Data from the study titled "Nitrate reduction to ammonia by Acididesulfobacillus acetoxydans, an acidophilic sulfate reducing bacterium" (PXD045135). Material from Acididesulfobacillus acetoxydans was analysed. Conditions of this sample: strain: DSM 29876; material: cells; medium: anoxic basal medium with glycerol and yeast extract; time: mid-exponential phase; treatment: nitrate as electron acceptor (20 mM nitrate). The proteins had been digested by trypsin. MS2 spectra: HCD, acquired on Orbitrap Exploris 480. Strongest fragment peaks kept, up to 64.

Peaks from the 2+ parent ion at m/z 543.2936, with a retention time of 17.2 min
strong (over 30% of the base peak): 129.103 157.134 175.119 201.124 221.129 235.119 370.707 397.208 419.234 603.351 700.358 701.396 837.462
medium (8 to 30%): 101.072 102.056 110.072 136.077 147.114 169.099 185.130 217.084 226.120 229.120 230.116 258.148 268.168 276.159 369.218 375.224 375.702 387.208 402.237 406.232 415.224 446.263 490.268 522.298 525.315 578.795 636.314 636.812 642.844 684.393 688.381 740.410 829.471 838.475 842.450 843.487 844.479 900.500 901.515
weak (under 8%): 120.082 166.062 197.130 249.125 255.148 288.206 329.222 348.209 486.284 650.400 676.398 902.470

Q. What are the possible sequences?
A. TFPHLVTDR - almost certain, 99%

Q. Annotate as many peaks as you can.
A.
m/z 110.072: H immonium
m/z 120.082: F immonium
m/z 175.119: y1
m/z 221.129: a2
m/z 249.125: b2
m/z 370.707: y6^2
m/z 419.234: y7^2
m/z 490.268: y4
m/z 603.351: y5
m/z 740.410: y6
m/z 837.462: y7

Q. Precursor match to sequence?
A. Computed m/z 543.2905, giving +5.6 ppm error.

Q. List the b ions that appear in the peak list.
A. b2.

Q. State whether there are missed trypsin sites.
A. Count: 0.

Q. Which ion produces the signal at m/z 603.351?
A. The identity of the m/z 603.351 peak is y5: the last 5 residues (LVTDR), charge 1+.